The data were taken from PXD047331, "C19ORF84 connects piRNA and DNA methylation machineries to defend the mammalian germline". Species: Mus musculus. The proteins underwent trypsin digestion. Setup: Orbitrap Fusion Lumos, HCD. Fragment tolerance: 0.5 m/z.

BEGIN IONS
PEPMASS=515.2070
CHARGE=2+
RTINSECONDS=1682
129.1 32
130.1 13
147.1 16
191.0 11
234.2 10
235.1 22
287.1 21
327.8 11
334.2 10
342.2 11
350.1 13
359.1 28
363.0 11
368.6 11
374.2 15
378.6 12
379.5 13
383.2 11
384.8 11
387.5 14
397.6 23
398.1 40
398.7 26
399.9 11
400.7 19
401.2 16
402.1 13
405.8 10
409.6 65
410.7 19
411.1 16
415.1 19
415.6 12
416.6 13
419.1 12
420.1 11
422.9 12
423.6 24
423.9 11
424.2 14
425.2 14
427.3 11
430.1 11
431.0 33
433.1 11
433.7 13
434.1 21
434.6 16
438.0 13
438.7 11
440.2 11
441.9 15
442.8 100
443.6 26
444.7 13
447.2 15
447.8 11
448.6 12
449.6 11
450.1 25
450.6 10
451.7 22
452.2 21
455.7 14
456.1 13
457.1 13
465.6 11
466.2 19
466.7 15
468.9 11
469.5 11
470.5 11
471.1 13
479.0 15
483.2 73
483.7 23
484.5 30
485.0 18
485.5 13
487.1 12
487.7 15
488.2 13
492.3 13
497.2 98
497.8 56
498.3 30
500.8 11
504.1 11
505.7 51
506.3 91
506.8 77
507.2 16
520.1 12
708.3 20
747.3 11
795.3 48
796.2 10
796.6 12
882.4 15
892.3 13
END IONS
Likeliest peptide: M[+15.9949]SSSEEESK
Confidence in the match: 0.99
Elemental formula: C38H64N10O21S
Bond coverage: 7 of 8
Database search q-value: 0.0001
Taxon: Mus musculus
Order taken from the database: S4-E5
Fragment assignments: {"129.1": "y1-H2O", "147.1": "y1", "234.2": "y2", "235.1": "b2", "363.0": "y3", "398.1": "y7^2", "492.3": "y4", "506.3": "precursor-H2O^2", "708.3": "y6", "795.3": "y7", "882.4": "y8"}